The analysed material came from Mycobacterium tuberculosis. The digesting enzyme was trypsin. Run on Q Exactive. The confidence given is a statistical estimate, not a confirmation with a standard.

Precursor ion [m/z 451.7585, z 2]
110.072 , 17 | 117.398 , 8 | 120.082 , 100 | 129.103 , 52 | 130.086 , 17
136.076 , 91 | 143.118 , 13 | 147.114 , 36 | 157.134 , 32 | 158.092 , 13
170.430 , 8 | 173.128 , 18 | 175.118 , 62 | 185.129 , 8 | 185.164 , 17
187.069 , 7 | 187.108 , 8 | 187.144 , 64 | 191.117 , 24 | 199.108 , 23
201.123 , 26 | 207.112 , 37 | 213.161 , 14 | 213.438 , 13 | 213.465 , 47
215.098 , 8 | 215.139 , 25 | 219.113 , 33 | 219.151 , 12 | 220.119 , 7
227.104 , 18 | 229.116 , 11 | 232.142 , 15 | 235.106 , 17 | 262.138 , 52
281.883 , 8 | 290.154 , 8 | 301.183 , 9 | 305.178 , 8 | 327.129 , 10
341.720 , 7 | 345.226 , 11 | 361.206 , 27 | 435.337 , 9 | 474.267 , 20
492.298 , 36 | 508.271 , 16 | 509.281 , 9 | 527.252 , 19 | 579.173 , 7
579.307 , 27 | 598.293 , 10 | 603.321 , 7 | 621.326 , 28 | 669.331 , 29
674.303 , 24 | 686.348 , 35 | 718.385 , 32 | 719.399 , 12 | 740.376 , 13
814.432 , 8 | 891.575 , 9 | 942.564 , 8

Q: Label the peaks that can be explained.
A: 120.082 = imm F; 175.118 = y1; 492.298 = y4; 157.134 = a2; 718.385 = y6; 621.326 = y5; 158.092 = y1-NH3; 345.226 = y3; 185.129 = b2; 814.432 = y7-NH3; 603.321 = y5-H2O

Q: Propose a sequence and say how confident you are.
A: ALPEFAVR, 0.99

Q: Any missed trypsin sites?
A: No missed cleavages.